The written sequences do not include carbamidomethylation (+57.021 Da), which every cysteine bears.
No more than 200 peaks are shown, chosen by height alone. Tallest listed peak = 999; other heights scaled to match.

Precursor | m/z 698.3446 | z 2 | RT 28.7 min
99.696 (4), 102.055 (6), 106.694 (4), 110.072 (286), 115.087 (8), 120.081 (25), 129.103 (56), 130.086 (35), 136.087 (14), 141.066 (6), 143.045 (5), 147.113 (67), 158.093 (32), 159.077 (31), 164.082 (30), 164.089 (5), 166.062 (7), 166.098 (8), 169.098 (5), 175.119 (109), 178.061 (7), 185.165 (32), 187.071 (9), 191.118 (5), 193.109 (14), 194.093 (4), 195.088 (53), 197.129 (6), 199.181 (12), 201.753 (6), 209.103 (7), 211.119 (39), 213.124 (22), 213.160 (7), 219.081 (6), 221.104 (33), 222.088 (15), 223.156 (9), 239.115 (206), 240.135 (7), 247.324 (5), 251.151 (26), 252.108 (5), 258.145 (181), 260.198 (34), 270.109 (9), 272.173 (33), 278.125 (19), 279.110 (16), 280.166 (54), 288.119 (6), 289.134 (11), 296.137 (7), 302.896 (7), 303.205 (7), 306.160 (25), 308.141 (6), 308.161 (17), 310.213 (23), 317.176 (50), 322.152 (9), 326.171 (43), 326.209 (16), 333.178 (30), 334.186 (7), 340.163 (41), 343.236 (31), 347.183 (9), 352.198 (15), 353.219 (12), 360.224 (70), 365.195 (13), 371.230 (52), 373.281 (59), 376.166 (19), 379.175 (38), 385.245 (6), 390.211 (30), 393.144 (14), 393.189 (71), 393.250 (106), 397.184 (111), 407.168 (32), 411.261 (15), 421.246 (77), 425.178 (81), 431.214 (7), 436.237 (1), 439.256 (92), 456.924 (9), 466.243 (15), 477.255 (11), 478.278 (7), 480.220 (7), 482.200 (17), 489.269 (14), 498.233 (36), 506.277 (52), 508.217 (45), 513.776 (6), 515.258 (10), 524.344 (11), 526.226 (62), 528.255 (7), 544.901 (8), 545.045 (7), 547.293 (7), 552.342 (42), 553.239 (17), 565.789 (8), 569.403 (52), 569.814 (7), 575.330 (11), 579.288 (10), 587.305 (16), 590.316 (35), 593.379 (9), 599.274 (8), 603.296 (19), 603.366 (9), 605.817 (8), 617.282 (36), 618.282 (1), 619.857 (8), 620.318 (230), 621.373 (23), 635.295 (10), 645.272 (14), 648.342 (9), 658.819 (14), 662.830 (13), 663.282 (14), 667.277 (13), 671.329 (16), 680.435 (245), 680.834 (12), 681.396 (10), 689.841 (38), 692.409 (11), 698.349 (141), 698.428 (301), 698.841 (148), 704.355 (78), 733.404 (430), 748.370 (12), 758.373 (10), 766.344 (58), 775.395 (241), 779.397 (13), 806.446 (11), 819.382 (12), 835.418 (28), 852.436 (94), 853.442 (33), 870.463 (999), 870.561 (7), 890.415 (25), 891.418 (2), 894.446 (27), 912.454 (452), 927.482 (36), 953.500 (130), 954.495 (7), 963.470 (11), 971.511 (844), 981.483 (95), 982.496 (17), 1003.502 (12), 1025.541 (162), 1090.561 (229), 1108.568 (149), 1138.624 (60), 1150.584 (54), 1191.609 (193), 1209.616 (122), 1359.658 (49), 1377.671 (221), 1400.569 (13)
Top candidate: ADTHTHLNLSMR
Certainty: firm, 99%
Other candidates: none close
PTMs: none
Elemental formula: C57H94N20O19S
Calculated monoisotopic mass: 1394.6725 Da
Precursor mass error: +1.6 ppm
Intensity explained: 52%
Cleavages seen: 11 of 11
Source protein: Adenosine deaminase (FUT82_15755, A0A0B7GX90)
Location: 13-24
Precursor neutral mass: 1394.675 Da
Order taken from the database: none
Assignments:
ion	m/z
y1 +R	175.119
y2 +M	306.160
y3 +S	393.189
y4 +L	506.277
y5 +N	620.318
y6 +L	733.404
y7 +H	870.463
y8 +T	971.511
y9 +H	1108.568
y10 +T	1209.616
y11^2 +D	662.830
b2 +AD	187.071
b3 +T	288.119
b4 +H	425.178
b5 +T	526.226
b6 +H	663.282
b8 +LN	890.415
b9 +L	1003.502
y1-NH3	158.093
y2-NH3	289.134
y3-NH3	376.166
y5-NH3	603.296
y8-H2O	953.500
y8-H2O^2	477.255
y9-H2O	1090.561
y10-H2O	1191.609
b3-H2O	270.109
b4-H2O	407.168
b5-H2O	508.217
b6-H2O	645.272
a2	159.077
a4	397.184
a5	498.233
a6	635.295
precursor^2	698.349
internal TH-CO	211.119
internal SM	219.081
internal TH-H2O	221.104
internal HL-CO	223.156
internal TH	239.115
internal HL	251.151
internal THT-H2O	322.152
internal THL-H2O	334.186
internal THT	340.163
internal THL	352.198
internal HLN	365.195
internal THLN	466.243
internal HLNL	478.278
Imm-H	110.072
b8 13C	891.418
y8-H2O 13C	954.495
Probably mixed in: TGVLLHANTEGGVK [z=2] - y1 147.113, b3 258.145, y3 303.205, y4 360.224, b4 371.230, y5 489.269, y6 590.316, b6 621.373, b7 692.409, y7 704.355, y8 775.395, y9 912.454, y10 1025.541, y11 1138.624, b12 1150.584

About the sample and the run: The sample: organism: Treponema phagedenis; material: cell pellet. Cleaved with trypsin. MS used: Q Exactive.